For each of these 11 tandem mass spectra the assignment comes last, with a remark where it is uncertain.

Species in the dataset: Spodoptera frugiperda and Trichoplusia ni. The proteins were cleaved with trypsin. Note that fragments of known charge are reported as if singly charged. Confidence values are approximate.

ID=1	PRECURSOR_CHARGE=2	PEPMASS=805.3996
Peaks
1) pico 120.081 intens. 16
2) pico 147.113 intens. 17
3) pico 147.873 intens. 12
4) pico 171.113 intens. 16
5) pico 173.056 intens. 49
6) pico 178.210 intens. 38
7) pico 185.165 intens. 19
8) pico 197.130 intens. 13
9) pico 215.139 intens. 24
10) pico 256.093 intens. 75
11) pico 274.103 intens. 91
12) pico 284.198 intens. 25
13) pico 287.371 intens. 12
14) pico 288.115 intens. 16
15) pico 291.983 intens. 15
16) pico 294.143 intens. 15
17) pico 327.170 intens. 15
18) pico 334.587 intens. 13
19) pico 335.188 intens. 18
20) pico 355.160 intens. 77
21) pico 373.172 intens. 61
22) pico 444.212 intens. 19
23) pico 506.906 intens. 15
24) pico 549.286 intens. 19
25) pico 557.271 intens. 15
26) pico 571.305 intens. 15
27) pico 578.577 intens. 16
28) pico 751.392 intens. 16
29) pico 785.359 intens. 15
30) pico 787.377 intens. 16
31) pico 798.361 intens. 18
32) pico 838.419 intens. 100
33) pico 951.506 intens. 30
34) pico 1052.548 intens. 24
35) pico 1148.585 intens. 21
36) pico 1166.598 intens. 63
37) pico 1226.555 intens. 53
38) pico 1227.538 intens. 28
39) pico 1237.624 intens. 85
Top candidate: [+43.0058]-ETVANTISTTVDTSK
How sure: 0.90
Close rivals: none
Elemental formula: C65H112N18O29
Ion assignments: y1 (147.113) | y3 (335.188) | y5 (549.286) | y7 (751.392) | y8 (838.419) | y9 (951.506) | y10 (1052.548) | y11 (1166.598) | y12 (1237.624) | b1 (173.056) | b2 (274.103) | b3 (373.172) | b4 (444.212) | y11-H2O (1148.585) | b2-H2O (256.093) | b3-H2O (355.160) | int. VA (171.113) | int. TI-H2O (197.130) | int. TI (215.139)

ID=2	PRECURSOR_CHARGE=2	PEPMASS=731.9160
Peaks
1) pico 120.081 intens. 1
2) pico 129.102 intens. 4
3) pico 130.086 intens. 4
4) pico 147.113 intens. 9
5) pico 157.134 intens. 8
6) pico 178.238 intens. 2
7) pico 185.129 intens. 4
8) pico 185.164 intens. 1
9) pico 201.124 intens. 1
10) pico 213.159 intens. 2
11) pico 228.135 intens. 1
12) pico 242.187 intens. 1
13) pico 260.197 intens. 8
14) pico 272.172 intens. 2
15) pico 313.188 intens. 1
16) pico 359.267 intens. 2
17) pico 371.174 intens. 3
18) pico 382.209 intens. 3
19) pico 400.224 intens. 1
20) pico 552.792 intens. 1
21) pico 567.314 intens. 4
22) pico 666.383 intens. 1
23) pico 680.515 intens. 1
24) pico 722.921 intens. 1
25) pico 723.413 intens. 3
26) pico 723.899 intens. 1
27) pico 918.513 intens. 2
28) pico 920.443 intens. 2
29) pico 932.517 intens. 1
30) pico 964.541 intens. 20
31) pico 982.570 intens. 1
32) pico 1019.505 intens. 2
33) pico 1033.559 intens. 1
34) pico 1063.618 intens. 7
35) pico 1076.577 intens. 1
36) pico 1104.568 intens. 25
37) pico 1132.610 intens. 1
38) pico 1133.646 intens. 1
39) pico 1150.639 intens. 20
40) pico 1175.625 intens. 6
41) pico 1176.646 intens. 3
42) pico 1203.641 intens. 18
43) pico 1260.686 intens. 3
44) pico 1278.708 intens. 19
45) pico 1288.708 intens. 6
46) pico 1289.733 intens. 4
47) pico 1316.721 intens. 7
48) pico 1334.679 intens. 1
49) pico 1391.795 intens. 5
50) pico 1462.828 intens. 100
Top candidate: ALQSVGQIVGEVLK, carrying a sodium ion in place of a proton (+21.982 Da) at an undetermined site
How sure: 0.90
Close rivals: none
Ion assignments: y1 (147.113) | y2 (260.197) | y3 (359.267) | y5 (567.314) | y6 (666.383) | y9 (964.541) | y10 (1063.618) | y11 (1150.639) | y12 (1278.708) | y13 (1391.795) | b2 (185.129) | b3 (313.188) | b4 (400.224) | b11 (1104.568) | b12 (1203.641) | b13 (1316.721) | y1-H2O (129.102) | y1-NH3 (130.086) | y2-H2O (242.187) | y12-H2O (1260.686) | b4-H2O (382.209) | a2 (157.134) | a11 (1076.577) | prec-H2O++ (722.921) | prec-NH3++ (723.413) | prec (1462.828) | int. IV-CO (185.164) | int. IV (213.159)

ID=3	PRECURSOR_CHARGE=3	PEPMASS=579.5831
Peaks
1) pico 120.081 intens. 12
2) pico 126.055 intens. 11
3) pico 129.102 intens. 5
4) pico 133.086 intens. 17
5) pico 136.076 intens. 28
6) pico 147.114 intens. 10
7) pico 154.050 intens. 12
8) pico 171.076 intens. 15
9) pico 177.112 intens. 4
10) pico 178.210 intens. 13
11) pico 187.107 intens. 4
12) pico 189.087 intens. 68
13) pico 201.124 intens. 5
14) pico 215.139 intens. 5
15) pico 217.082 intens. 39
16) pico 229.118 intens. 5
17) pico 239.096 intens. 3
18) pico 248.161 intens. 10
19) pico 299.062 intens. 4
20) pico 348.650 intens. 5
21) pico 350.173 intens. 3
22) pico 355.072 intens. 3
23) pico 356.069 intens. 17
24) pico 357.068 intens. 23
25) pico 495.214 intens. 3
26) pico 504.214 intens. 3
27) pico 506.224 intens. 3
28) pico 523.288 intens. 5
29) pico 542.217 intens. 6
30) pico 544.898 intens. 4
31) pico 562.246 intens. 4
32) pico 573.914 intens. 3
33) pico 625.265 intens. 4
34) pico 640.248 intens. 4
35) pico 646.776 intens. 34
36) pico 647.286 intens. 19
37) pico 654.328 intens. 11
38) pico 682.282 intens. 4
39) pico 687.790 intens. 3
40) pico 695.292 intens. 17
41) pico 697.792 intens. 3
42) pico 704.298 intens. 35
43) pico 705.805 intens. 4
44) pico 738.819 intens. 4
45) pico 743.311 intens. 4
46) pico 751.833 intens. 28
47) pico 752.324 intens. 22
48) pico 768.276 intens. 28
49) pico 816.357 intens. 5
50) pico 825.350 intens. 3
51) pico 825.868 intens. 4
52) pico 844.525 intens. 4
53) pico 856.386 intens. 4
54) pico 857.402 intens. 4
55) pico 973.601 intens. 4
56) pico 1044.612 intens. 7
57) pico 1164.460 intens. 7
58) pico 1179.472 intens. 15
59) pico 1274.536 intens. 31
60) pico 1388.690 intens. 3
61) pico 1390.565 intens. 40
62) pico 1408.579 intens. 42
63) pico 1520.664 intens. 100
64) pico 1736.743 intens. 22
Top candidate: SEIDLGDISDMFQTK, carrying a calcium ion in place of two protons (+37.947 Da) at an undetermined site
How sure: 0.90
Close rivals: none
Ion assignments: y1 (147.114) | y2 (248.161) | y4 (523.288) | y5 (654.328) | y7 (856.386) | y10 (1179.472) | y11++ (646.776) | y12++ (704.298) | y13 (1520.664) | y14++ (825.350) | b2 (217.082) | b7 (768.276) | y1-H2O (129.102) | y6-NH3 (752.324) | y11-H2O (1274.536) | y12-NH3 (1390.565) | y12-H2O++ (695.292) | y13-H2O++ (751.833) | y14-H2O++ (816.357) | a2 (189.087) | prec-NH3+++ (573.914) | prec (1736.743) | int. IS (201.124) | int. ID (229.118) | imm F (120.081)

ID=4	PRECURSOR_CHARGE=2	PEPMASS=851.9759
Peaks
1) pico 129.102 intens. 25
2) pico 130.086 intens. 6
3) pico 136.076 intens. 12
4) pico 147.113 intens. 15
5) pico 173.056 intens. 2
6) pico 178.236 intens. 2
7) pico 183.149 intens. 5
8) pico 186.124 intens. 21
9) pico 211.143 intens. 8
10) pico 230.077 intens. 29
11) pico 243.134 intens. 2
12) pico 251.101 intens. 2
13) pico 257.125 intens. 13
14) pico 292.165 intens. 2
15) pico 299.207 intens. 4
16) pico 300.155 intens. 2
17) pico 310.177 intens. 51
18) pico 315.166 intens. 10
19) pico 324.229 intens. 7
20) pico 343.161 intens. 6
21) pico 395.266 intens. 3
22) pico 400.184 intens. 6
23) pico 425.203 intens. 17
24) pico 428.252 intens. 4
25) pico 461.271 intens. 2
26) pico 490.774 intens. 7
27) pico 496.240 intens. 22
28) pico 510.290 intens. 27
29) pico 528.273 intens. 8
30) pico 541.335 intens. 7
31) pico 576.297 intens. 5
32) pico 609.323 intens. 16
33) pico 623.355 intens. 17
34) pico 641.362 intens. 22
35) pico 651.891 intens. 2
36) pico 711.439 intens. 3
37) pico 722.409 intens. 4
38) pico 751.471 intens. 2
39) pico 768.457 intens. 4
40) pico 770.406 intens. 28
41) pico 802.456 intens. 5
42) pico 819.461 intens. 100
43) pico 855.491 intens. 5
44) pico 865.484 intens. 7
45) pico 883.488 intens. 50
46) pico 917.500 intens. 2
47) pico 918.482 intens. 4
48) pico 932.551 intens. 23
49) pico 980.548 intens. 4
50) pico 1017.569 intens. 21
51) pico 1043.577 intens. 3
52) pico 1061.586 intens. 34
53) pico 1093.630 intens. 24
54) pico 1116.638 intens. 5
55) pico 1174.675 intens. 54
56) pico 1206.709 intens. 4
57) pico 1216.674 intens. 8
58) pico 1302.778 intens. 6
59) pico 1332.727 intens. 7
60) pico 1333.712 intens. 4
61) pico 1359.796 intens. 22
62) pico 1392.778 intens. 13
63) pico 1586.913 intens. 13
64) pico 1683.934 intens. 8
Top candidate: DGGLGKLEIPLLADYK via the M+1 peak
How sure: 0.99
Close rivals: none
Elemental formula: C78H128N18O24
Ion assignments: y1 (147.113) | y2 (310.177) | y3 (425.203) | y4 (496.240) | y5 (609.323) | y6 (722.409) | y7 (819.461) | y8 (932.551) | y9 (1061.586) | y10 (1174.675) | y11 (1302.778) | y11++ (651.891) | y12 (1359.796) | y15 (1586.913) | b2 (173.056) | b3 (230.077) | b4 (343.161) | b5 (400.184) | b6 (528.273) | b7 (641.362) | b8 (770.406) | b9 (883.488) | b10 (980.548) | b10++ (490.774) | b11 (1093.630) | b12 (1206.709) | b14 (1392.778) | y1-H2O (129.102) | y1-NH3 (130.086) | y2-H2O (292.165) | y9-H2O (1043.577) | b7-H2O (623.355) | b9-H2O (865.484) | a4 (315.166) | a9 (855.491) | int. IP-CO (183.149) | int. GK (186.124) | int. IP (211.143) | int. LE (243.134) | int. LGK (299.207) | int. LAD (300.155) | int. IPL (324.229) | int. PLLA (395.266) | int. GKLE (428.252) | int. PLLAD (510.290) | imm Y (136.076)

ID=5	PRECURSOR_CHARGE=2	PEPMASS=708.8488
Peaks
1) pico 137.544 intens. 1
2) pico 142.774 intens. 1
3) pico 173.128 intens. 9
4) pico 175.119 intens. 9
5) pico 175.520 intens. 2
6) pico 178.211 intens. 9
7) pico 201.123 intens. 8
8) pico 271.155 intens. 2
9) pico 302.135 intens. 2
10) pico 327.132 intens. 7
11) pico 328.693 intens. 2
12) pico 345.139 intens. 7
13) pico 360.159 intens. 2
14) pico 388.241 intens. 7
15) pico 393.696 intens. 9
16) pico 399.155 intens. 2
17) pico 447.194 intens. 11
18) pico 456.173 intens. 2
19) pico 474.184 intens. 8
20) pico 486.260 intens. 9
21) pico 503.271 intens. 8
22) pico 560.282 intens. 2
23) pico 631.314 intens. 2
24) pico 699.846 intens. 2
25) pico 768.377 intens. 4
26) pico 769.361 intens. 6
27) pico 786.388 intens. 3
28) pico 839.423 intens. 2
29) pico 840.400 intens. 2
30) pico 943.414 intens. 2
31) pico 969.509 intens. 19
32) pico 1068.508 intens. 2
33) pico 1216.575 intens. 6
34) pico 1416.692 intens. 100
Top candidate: SLMDIAPADN[+0.9840]GRR
How sure: 0.99
Close rivals: none
Elemental formula: C57H97N19O21S
Ion assignments: y1 (175.119) | y3 (388.241) | y4 (503.271) | y7 (786.388) | y7++ (393.696) | y11 (1216.575) | b2 (201.123) | b4 (447.194) | b5 (560.282) | b6 (631.314) | y7-H2O (768.377) | y7-NH3 (769.361) | y8-H2O (839.423) | y8-NH3 (840.400) | y10-NH3 (1068.508) | a2 (173.128) | prec-H2O++ (699.846) | prec (1416.692) | int. LMD (360.159) | int. PADN[+0.9840] (399.155) | int. PADN[+0.9840]G (456.173)

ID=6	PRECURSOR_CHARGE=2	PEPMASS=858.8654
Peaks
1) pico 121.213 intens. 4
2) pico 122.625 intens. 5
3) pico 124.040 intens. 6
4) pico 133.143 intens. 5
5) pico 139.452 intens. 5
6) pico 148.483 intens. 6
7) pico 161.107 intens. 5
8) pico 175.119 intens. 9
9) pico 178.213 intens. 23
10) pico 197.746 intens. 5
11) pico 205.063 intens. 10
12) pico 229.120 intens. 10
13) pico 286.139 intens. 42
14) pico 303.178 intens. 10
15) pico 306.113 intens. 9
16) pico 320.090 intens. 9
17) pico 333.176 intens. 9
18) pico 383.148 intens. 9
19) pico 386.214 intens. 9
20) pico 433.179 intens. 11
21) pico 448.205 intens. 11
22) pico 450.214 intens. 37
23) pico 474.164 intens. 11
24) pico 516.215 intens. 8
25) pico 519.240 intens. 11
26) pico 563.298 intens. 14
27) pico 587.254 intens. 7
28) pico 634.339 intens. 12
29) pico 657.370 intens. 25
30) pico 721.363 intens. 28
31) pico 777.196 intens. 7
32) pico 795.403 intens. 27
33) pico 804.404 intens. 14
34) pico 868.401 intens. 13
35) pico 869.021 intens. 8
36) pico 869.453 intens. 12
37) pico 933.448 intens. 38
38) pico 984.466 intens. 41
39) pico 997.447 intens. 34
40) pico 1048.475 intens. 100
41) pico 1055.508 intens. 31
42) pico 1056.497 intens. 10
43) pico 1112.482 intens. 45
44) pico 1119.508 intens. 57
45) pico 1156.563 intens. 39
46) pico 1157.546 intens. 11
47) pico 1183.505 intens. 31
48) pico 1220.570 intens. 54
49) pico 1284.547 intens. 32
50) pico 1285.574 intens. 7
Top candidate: LDGM[+15.9949]TADEM[+31.9898]SALMQR
How sure: 0.50
Close rivals: LDGM[+15.9949]TADEMSALM[+31.9898]QR (0.40)
Positional isomers that this scan does not fully resolve.
Ion assignments, taking the likeliest candidate: y1 (175.119) | y2 (303.178) | y7 (868.401) | y8 (997.447) | y9 (1112.482) | y10 (1183.505) | y11 (1284.547) | b2 (229.120) | b3 (286.139) | b4 (433.179) | b5-H2O (516.215) | b6-H2O (587.254) | int. GM[+15.9949]T (306.113) | int. DGM[+15.9949] (320.090)

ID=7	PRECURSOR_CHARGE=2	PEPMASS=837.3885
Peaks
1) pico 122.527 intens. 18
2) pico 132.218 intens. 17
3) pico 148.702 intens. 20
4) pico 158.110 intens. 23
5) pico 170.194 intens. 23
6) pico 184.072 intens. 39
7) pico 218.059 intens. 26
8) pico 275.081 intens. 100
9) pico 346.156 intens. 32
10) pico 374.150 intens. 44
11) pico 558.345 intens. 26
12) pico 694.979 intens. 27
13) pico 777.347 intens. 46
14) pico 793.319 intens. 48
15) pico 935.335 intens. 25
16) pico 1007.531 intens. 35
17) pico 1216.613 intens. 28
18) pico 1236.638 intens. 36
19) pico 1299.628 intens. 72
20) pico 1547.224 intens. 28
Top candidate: GC[+57.0215]GVVEFTNSEAM[+15.9949]KK via the M+1 peak
How sure: 0.60
Close rivals: none
Ion assignments: y11 (1299.628) | b2 (218.059) | b3 (275.081) | b4 (374.150) | a4 (346.156)

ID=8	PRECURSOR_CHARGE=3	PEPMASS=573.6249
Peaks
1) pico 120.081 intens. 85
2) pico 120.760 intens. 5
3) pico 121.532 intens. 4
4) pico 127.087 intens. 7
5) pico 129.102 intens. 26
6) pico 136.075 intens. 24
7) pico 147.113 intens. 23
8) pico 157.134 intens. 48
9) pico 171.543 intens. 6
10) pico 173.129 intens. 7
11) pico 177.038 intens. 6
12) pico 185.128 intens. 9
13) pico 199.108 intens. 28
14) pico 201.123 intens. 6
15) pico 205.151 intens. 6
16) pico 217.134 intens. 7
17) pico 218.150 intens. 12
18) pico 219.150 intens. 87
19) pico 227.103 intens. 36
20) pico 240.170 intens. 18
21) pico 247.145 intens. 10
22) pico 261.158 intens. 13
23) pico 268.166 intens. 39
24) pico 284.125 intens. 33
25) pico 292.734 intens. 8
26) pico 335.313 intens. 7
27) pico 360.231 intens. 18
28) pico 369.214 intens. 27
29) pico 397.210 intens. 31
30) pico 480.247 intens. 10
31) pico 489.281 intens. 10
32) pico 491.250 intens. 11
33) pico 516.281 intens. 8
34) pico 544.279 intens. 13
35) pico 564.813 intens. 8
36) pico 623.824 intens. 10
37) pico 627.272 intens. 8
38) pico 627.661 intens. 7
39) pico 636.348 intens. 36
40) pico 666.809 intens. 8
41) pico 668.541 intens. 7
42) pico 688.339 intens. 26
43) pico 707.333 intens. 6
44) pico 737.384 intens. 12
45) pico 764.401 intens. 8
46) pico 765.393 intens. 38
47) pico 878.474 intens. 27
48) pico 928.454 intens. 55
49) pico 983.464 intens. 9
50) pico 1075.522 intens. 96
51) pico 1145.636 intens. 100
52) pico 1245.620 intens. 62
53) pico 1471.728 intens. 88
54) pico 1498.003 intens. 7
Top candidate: VFPEGIFYEFEGRK via the M+1 peak
How sure: 0.99
Close rivals: none
Elemental formula: C83H116N18O22
Ion assignments: y1 (147.113) | y3 (360.231) | y4 (489.281) | y5 (636.348) | y6 (765.393) | y7 (928.454) | y8 (1075.522) | y10 (1245.620) | y12 (1471.728) | y12+++ (491.250) | b2 (247.145) | y1-H2O (129.102) | a2 (219.150) | int. PE-CO (199.108) | int. PE (227.103) | int. IF (261.158) | int. PEG (284.125) | int. PEGI (397.210) | int. PEGIF (544.279) | imm F (120.081) | imm Y (136.075)

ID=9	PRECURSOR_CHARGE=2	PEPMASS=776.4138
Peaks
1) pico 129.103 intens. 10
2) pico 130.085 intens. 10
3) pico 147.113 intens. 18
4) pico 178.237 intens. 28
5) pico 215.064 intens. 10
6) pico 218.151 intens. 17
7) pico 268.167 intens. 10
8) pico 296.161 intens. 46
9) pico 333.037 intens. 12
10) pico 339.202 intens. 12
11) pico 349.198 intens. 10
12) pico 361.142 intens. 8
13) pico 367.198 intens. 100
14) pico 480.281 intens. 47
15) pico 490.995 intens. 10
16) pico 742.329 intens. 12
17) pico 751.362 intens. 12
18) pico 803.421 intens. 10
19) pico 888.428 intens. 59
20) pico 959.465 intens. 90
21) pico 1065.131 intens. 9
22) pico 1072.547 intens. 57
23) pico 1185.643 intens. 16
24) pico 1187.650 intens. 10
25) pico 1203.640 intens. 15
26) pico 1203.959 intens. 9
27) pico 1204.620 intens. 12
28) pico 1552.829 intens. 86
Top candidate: [-18.0106]-ELAALLAHTETAMAK
How sure: 0.75
Close rivals: none
Ion assignments: y1 (147.113) | y2 (218.151) | y7 (751.362) | y8 (888.428) | y9 (959.465) | y10 (1072.547) | y11 (1185.643) | b3 (296.161) | b4 (367.198) | b5 (480.281) | b12 (1203.640) | y1-H2O (129.103) | y1-NH3 (130.085) | a3 (268.167) | a4 (339.202)

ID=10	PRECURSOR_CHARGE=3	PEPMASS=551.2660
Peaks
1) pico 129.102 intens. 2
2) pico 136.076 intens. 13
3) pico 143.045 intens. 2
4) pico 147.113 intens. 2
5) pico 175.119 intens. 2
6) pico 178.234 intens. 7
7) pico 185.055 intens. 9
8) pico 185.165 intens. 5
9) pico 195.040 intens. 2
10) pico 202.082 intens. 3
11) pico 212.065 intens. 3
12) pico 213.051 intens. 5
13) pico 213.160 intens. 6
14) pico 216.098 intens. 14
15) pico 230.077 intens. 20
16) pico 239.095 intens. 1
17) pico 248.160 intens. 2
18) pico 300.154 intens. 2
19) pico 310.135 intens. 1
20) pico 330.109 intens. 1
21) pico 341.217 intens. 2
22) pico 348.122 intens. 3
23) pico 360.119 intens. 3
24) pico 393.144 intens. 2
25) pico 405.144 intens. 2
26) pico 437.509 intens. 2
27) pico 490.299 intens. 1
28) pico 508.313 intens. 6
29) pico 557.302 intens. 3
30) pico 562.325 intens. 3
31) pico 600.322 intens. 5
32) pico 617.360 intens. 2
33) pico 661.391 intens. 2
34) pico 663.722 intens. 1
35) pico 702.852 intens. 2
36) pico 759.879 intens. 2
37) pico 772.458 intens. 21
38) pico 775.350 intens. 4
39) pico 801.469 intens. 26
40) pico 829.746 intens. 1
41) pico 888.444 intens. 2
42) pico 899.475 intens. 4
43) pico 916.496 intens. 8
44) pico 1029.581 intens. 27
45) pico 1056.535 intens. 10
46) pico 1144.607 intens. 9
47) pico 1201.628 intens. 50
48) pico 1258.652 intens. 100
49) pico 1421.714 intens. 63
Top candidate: DNYGGDIDAIANTRR via the M+1 peak
How sure: 0.99
Close rivals: none
Elemental formula: C67H107N23O26
Ion assignments: y1 (175.119) | y7 (801.469) | y8 (916.496) | y9 (1029.581) | y10 (1144.607) | y11 (1201.628) | y12 (1258.652) | y13 (1421.714) | b2 (230.077) | b3 (393.144) | y5-NH3 (600.322) | y8-NH3 (899.475) | y13-NH3++ (702.852) | b2-H2O (212.065) | b2-NH3 (213.051) | a2 (202.082) | int. NT (216.098) | int. IDA (300.154) | imm Y (136.076)

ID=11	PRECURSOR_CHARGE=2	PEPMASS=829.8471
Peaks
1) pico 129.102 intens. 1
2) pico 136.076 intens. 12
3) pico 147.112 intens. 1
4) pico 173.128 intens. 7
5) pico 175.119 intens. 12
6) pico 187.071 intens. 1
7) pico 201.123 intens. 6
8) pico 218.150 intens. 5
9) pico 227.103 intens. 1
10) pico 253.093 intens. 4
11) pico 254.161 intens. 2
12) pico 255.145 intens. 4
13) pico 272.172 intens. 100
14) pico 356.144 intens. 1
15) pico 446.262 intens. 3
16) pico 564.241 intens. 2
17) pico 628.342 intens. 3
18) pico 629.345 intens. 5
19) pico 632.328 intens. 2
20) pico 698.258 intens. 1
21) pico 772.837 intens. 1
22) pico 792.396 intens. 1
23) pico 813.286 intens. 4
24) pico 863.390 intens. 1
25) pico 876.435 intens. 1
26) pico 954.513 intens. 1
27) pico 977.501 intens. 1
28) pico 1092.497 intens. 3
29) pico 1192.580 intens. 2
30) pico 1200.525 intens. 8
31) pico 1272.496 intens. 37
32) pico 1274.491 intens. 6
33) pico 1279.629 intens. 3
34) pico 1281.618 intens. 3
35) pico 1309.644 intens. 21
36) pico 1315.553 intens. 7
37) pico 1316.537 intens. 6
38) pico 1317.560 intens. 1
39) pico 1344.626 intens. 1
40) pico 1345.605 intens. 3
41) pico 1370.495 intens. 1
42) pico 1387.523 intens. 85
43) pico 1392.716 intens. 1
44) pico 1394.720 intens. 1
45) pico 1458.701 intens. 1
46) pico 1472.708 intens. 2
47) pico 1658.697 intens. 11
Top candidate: none found